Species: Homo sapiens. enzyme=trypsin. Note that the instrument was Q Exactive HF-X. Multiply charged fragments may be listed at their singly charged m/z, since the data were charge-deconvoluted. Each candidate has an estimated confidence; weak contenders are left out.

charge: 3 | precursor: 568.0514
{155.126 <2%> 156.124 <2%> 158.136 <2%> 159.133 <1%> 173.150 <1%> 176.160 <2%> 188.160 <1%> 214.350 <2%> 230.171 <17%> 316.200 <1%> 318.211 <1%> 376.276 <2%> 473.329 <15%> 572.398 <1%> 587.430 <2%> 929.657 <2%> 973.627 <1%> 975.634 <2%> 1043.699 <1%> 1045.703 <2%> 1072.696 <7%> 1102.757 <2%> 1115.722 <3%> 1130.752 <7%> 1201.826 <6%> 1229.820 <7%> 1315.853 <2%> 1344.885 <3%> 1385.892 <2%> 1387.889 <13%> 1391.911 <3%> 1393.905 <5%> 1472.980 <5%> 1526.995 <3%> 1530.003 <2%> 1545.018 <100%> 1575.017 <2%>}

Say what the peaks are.
230.17 intact tag, 376.28 y1, 473.33 y2, 572.40 y3, 587.43 b1, 929.66 y4, 1102.76 a4, 1115.72 y6, 1130.75 b4, 1201.83 a5, 1229.82 b5

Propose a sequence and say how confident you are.
- (+229.16)-K(+229.16)GEK(+229.16)VPK(+229.16) [99%]

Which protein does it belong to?
Non-histone chromosomal protein HMG-17 (HMGN2, P05204), residues 48 to 54.

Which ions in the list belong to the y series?
y1, y2, y3, y4 and y6.

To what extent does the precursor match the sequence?
The calculated m/z equals 568.0514; accordingly, the error equals 0.0 ppm.

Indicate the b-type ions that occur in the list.
b1, b4 and b5.